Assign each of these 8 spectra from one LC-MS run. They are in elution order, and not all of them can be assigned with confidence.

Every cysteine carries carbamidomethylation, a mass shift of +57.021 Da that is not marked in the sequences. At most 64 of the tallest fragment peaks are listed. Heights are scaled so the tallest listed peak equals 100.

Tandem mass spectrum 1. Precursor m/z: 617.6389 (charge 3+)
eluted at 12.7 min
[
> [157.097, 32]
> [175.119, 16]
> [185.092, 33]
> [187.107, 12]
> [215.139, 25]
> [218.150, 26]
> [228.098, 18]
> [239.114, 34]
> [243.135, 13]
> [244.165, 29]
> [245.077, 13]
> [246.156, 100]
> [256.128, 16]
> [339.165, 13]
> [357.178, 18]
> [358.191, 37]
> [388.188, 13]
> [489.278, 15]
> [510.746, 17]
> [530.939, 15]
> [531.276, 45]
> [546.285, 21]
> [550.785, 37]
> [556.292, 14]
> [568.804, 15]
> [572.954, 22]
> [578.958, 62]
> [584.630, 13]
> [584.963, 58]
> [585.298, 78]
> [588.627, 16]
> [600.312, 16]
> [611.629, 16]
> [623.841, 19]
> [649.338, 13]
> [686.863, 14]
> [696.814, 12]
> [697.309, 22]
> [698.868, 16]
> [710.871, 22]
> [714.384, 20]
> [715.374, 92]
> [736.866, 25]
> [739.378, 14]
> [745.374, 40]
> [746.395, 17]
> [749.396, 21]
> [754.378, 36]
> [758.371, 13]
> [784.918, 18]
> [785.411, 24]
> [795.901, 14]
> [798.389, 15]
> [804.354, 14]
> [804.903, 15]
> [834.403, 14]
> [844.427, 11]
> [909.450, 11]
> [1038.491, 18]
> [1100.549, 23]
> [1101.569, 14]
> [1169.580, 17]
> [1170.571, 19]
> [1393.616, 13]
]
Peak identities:
ion	m/z
a2	157.10
b2	185.09
y2	218.15
b3	256.13
b4-H2O	339.17
b4	357.18
y5	531.28
y11²⁺	550.79
y12-H3PO4²⁺	585.30
y17³⁺	588.63
parent-H2O³⁺	611.63
y13-H3PO4²⁺	649.34
y14-H3PO4²⁺	698.87
y7	746.40
y15-H3PO4²⁺	749.40
y16-H3PO4²⁺	784.92
y15²⁺	798.39
y11	1100.55
y12-H3PO4	1169.58
Candidate: SPATVKS(+79.97)PGEAKSPSEAK
Estimated confidence: 90%

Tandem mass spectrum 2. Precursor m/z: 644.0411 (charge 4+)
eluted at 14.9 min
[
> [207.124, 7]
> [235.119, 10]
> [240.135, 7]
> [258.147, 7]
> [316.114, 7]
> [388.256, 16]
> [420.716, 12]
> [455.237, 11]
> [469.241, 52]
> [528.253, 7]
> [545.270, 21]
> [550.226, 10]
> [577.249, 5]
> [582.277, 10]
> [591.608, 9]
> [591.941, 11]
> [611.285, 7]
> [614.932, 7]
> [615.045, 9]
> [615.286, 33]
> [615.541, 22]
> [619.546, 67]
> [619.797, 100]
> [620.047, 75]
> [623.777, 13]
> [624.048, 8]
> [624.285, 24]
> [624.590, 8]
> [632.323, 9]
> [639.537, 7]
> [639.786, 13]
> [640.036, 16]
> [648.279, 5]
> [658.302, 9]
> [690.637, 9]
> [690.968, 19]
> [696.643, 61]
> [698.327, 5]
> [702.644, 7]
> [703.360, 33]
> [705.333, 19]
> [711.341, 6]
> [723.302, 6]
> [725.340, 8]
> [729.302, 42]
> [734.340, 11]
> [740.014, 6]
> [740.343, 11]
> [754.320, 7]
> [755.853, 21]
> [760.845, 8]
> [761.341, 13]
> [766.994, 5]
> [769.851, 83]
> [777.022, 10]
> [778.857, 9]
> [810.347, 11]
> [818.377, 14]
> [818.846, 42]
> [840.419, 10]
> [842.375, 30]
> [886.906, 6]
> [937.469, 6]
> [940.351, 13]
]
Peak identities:
ion	m/z
internal PH-CO	207.12
internal PH	235.12
y2-NH3	258.15
internal AED	316.11
y3	388.26
y7²⁺	420.72
b4-H3PO4	455.24
y8²⁺	469.24
b10-H3PO4²⁺	528.25
y14³⁺	545.27
internal PHAED	550.23
b10²⁺	577.25
parent-H3PO4⁴⁺	619.55
parent-H3PO4⁴⁺ iso1	619.80
parent-H3PO4⁴⁺ iso2	620.05
y5	632.32
parent-H2O⁴⁺	639.54
parent-NH3⁴⁺	639.79
parent-NH3⁴⁺ iso1	640.04
b18³⁺	690.97
y6	703.36
b13-H3PO4²⁺	705.33
b19³⁺	729.30
b13²⁺	754.32
b20³⁺	766.99
b14-H3PO4²⁺	769.85
b15-H3PO4²⁺	818.38
b14²⁺	818.85
y7	840.42
b8-H3PO4	842.38
b16-H3PO4²⁺	886.91
y8	937.47
b8	940.35
Candidate: RTQS(+79.97)SGQDGRPQEEPHAEDLQK
Estimated confidence: 45%
Close rivals: RTQSS(+79.97)GQDGRPQEEPHAEDLQK (confidence 30%); RT(+79.97)QSSGQDGRPQEEPHAEDLQK (confidence 25%)

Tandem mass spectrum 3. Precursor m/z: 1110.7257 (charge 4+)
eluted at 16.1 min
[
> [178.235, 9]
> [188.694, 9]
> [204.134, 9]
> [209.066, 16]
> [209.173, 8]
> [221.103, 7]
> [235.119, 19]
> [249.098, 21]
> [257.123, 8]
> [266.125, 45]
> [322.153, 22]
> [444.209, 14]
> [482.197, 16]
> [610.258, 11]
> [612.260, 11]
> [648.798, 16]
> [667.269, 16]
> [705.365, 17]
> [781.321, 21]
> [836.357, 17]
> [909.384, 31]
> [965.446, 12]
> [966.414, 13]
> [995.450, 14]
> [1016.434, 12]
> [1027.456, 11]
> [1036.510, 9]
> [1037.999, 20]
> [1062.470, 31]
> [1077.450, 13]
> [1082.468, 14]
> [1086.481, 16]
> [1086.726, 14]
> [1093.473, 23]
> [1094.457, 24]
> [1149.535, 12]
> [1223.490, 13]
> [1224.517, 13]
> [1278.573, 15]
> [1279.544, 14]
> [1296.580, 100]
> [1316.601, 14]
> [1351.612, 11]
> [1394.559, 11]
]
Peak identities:
ion	m/z
y2	204.13
internal PH	235.12
b2-NH3	249.10
internal QQ	257.12
b2	266.13
y4-NH3	444.21
b4	482.20
b5	610.26
b11²⁺	612.26
y11²⁺	648.80
b6	667.27
b7	781.32
b8	909.38
y17-H3PO4²⁺	965.45
b9	966.41
y19-H3PO4²⁺	1036.51
y9	1062.47
b10-NH3	1077.45
b10	1094.46
y20²⁺	1149.54
b11	1223.49
y11-H2O	1278.57
y11-NH3	1279.54
y11	1296.58
Candidate: HQSEQGNQGQESDSEAEGEDKAAGS(+79.97)KEHIPHTEQQDQEGK
Estimated confidence: 75%
Close rivals: HQSEQGNQGQESDS(+79.97)EAEGEDKAAGSKEHIPHTEQQDQEGK (confidence 10%); HQSEQGNQGQES(+79.97)DSEAEGEDKAAGSKEHIPHTEQQDQEGK (confidence 5%)

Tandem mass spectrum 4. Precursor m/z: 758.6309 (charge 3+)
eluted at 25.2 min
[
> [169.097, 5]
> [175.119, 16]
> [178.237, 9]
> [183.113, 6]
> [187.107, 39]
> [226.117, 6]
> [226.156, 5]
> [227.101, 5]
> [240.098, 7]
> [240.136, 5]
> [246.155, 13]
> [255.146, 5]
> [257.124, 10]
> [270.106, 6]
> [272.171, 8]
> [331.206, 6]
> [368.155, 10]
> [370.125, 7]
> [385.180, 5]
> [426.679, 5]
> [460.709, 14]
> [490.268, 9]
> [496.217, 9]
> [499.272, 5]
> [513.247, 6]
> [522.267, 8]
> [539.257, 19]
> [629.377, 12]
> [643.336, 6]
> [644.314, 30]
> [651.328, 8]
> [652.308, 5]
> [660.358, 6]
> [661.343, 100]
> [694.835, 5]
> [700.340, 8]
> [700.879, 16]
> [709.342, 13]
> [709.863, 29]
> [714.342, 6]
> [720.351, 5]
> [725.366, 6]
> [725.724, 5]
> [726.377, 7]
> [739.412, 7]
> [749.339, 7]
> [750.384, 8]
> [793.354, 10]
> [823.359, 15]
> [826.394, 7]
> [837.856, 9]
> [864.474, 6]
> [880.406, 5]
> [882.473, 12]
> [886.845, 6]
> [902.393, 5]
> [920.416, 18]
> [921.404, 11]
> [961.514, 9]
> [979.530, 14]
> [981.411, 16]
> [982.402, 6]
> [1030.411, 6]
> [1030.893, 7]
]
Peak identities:
ion	m/z
y1	175.12
a2	187.11
y2-NH3	255.15
y2	272.17
y8²⁺	460.71
y4	522.27
y7	823.36
y15-H3PO4²⁺	837.86
y15²⁺	886.85
y8-H2O	902.39
y8	920.42
y18-H3PO4²⁺	981.41
y18²⁺	1030.41
Candidate: DVGTEPRSDDDS(+79.97)PGDESYPR
Estimated confidence: 65%
Close rivals: DVGTEPRS(+79.97)DDDSPGDESYPR (confidence 25%)

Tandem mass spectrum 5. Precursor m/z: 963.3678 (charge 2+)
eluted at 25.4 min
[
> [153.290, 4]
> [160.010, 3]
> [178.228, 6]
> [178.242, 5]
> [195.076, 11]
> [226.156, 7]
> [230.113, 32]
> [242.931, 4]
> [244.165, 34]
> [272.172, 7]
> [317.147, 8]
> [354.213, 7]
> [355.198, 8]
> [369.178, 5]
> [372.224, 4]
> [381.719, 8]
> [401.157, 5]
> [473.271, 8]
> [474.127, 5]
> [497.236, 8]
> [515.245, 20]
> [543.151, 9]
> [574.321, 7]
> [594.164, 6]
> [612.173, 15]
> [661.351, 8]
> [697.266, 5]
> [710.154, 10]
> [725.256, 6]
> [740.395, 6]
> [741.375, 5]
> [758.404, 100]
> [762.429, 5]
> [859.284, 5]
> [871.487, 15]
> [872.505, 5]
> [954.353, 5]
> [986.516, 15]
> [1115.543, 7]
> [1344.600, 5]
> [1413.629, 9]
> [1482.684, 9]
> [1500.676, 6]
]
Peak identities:
ion	m/z
y2-H2O	226.16
b2	230.11
y2	244.17
b3	317.15
y3-H2O	354.21
y3-NH3	355.20
y3	372.22
y4	473.27
internal PSTTQ	515.25
y5	574.32
y6	661.35
y7-H2O	740.40
y7-NH3	741.38
y7	758.40
y8	871.49
parent-H2O²⁺	954.35
y9	986.52
y12-H3PO4	1344.60
Candidate: TQSS(+79.97)S(+79.97)CEDLPSTTQPK
Estimated confidence: 90%
Close rivals: TQS(+79.97)SS(+79.97)CEDLPSTTQPK (confidence 5%)

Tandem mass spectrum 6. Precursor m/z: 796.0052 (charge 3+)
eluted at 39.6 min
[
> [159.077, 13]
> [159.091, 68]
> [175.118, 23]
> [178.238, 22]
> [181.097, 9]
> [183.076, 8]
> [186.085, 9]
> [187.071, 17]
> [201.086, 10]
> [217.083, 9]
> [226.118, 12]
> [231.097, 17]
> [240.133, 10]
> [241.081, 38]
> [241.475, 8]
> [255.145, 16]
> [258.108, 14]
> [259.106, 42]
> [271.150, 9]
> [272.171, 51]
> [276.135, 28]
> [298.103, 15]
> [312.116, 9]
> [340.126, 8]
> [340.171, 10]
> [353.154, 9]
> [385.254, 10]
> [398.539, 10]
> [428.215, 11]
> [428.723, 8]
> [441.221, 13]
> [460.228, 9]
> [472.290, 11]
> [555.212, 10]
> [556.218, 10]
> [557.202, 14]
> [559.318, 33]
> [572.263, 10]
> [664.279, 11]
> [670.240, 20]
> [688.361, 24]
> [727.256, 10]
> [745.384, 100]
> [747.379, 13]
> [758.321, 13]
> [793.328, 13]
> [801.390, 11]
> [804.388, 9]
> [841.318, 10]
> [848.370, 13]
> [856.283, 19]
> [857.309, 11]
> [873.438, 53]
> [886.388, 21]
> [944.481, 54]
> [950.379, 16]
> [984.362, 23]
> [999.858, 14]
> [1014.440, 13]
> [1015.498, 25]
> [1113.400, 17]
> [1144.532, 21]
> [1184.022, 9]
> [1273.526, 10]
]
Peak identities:
ion	m/z
internal GE-CO	159.08
y1	175.12
internal EA-H2O	183.08
internal QG	186.09
internal GE	187.07
internal EA	201.09
internal ES	217.08
y2-NH3	255.15
internal EQ	258.11
b2	271.15
y2	272.17
b3-H3PO4	340.17
y3	385.25
y8-H2O²⁺	428.22
b4-H3PO4	441.22
y4	472.29
b9²⁺	557.20
y5	559.32
b5-H3PO4	572.26
b5	670.24
y6	688.36
b6	727.26
y7	745.38
b7-H3PO4	758.32
b15-NH3²⁺	841.32
y8	873.44
b8-H3PO4	886.39
y9	944.48
b8	984.36
b9	1113.40
Candidate: RNS(+79.97)TMGEQEEEAAQGESSLPR
Estimated confidence: 85%
Close rivals: RNST(+79.97)MGEQEEEAAQGESSLPR (confidence 15%)

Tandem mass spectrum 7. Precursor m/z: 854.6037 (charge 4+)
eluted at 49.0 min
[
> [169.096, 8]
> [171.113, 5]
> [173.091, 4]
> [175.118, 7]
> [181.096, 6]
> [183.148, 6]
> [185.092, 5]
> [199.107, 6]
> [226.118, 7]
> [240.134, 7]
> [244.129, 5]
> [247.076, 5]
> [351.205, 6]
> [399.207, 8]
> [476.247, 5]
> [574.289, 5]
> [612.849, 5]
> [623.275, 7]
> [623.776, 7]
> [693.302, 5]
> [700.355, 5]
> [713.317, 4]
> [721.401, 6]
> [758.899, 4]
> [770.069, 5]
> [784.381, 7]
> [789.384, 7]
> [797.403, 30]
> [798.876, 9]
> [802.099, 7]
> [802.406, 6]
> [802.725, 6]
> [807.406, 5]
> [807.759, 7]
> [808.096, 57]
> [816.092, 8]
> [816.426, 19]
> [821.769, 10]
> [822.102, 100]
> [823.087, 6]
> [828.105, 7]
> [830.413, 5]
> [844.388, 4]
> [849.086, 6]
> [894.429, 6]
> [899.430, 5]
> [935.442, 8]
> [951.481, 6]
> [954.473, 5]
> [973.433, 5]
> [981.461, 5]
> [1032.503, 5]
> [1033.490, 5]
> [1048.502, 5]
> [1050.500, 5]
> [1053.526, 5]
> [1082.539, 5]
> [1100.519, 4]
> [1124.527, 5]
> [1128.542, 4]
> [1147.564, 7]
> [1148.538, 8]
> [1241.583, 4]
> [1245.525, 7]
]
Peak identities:
ion	m/z
y1	175.12
b2	247.08
y6²⁺	399.21
y10-H3PO4²⁺	574.29
y10²⁺	623.28
y10²⁺ iso1	623.78
y12-H3PO4²⁺	693.30
y5	700.36
y6	797.40
y9-H3PO4	1050.50
y10-H3PO4	1147.56
y10	1245.53
Candidate: MDNEDKQETQSPTMSPLAS(+79.97)PPSS(+79.97)PPHYQR
Estimated confidence: 60%
Close rivals: MDNEDKQETQSPTMSPLAS(+79.97)PPS(+79.97)SPPHYQR (confidence 15%)

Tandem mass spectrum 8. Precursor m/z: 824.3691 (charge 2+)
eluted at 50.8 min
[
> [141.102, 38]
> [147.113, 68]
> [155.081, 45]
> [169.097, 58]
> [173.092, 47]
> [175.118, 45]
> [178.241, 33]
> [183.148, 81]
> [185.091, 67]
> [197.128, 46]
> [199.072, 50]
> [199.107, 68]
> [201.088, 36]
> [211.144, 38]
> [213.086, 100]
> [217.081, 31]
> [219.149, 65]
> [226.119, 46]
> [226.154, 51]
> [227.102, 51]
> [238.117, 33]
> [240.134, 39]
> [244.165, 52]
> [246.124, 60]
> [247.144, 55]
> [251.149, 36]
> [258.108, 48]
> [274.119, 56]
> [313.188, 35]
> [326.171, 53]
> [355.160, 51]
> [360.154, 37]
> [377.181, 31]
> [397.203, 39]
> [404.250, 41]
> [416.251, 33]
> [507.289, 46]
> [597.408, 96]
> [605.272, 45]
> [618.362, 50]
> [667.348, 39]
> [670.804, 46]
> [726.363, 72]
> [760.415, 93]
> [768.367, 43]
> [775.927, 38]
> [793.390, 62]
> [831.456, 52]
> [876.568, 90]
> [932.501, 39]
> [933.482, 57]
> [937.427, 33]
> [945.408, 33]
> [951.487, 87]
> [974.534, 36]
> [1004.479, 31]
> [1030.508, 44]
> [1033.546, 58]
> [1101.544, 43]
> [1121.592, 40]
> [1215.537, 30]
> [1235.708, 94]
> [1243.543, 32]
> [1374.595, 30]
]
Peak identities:
ion	m/z
y1	147.11
a2	246.12
b2	274.12
y4	404.25
y8	760.42
y9	831.46
y10	932.50
y11	1033.55
y14	1374.60
Candidate: SWS(+79.97)SSTTAGGLEGTVK
Estimated confidence: 50%
Close rivals: SWSS(+79.97)STTAGGLEGTVK (confidence 30%); SWSSS(+79.97)TTAGGLEGTVK (confidence 5%)

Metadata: organism=Mus musculus. Mice were injected in the cortex or striatum with mouse alpha-synuclein preformed fibrils (PFFs) or monomeric alpha-synuclein as control to model early synucleinopathy. Phosphoproteomics of sensorimotor cortex homogenates 3 months post-injection compares PFF- versus monomer-injected animals for each injection site. Sample details: strain: C57; material: sensorimotor cortex homogenate; treatment: alpha-synuclein preformed fibrils; time: 3 months post-injection; extract: phosphopeptide enrichment (PolyMAC). Digestion: trypsin. Spectra were acquired by HCD fragmentation; the instrument was Orbitrap Fusion Lumos.